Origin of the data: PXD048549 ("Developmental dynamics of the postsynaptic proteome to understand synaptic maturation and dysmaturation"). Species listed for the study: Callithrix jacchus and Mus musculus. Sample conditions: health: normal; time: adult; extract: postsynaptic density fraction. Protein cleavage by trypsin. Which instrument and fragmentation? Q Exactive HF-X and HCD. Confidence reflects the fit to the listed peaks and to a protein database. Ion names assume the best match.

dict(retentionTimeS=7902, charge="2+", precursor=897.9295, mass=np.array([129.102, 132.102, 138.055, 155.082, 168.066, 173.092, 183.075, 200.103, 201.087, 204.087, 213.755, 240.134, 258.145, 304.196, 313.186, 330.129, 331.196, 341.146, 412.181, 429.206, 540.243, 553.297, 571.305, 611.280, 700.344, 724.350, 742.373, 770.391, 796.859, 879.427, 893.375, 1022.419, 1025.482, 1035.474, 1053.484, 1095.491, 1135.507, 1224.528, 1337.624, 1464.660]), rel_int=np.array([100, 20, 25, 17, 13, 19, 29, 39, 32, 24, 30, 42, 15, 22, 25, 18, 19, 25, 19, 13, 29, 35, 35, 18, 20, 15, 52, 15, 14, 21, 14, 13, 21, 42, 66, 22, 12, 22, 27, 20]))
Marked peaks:
m/z 132.102: y1 +I
m/z 331.196: y3 +QA
m/z 742.373: y7
m/z 879.427: y8 +H
m/z 1095.491: y10 +SE
m/z 1224.528: y11 +E
m/z 1337.624: y12 +L
m/z 201.087: b2 +EA
m/z 330.129: b3 +E
m/z 571.305: b5 +KL
m/z 700.344: b6 +E
m/z 1053.484: b9 +SEH
m/z 1464.660: b13
m/z 796.859: b14^2 +Q
m/z 313.186: y3-H2O
m/z 724.350: y7-H2O
m/z 183.075: b2-H2O
m/z 553.297: b5-H2O
m/z 1035.474: b9-H2O
m/z 173.092: a2
m/z 1025.482: a9
m/z 200.103: internal QA
m/z 240.134: internal EK-H2O
m/z 258.145: internal EK
m/z 341.146: internal PDQ
m/z 412.181: internal PDQA
m/z 611.280: internal PDQAQA
Candidate: EAEKLESEHPDQAQAI (prob. 99%)
Molecular formula: C75H119N21O30; Cleavages seen: 10 of 15; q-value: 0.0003; Cleavage: one end was not made by the enzyme